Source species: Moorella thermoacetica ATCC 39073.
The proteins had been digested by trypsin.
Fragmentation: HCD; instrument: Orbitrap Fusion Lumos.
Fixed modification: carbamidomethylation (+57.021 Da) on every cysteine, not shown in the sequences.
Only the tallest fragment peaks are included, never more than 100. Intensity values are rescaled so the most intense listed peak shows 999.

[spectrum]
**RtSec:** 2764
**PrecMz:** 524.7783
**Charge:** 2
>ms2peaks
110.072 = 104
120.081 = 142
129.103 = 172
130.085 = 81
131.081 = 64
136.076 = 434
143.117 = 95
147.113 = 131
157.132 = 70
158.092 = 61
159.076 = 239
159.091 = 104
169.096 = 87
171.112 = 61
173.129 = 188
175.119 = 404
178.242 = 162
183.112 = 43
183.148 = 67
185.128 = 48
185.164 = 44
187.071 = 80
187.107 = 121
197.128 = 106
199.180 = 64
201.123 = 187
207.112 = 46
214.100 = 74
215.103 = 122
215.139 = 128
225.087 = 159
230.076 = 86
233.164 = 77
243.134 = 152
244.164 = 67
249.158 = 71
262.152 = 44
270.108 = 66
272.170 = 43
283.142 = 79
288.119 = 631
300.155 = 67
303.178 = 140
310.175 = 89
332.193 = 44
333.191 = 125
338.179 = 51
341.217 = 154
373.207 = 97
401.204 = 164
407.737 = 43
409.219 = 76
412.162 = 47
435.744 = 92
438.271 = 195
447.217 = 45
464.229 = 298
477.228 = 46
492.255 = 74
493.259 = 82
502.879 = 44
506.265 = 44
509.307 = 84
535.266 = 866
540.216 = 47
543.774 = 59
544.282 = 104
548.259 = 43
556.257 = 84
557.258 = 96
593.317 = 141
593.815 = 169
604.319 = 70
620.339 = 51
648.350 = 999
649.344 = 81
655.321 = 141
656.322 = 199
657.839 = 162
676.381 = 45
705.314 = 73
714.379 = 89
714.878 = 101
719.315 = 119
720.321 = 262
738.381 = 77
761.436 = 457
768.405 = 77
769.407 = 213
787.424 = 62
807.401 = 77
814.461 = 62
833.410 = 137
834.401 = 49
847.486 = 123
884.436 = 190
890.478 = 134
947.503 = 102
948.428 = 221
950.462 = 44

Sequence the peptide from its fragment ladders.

The precursor, m/z 524.7783 with charge state 2+, has neutral mass 1047.542 Da.

y ions read from the C-terminal end; the starting point is water plus a proton (19.018):
y1 175.119: +156.101 = R
y2 262.152: +87.033 = S
y3 333.191: +71.039 = A
y4 464.229: +131.038 = M
y5 535.266: +71.037 = A
y6 648.350: +113.084 = L/I
y7 761.436: +113.086 = L/I
y8 890.478: +129.042 = E
y9 947.503: +57.025 = G
From the last y ion up to MH+: 101.05 = T

b ions, from the N-terminus, starting at a proton (1.007):
b2 159.076: +158.069 = a gap that could be A + S, or G + T
b3 288.119: +129.043 = E
b4 401.204: +113.085 = L/I

Peptide match TGEILAMASR; calc. mass 1047.538 Da. Telling L from I takes more than these masses.

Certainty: confident, 99%
Annotation:
648.350: y6
535.266: y5
288.119: b3
761.436: y7
175.119: y1
464.229: y4
159.076: b2
401.204: b4
890.478: y8
333.191: y3
947.503: y9
373.207: a4
300.155: int. GEI
270.108: b3-H2O
131.081: a2
158.092: y1-NH3
262.152: y2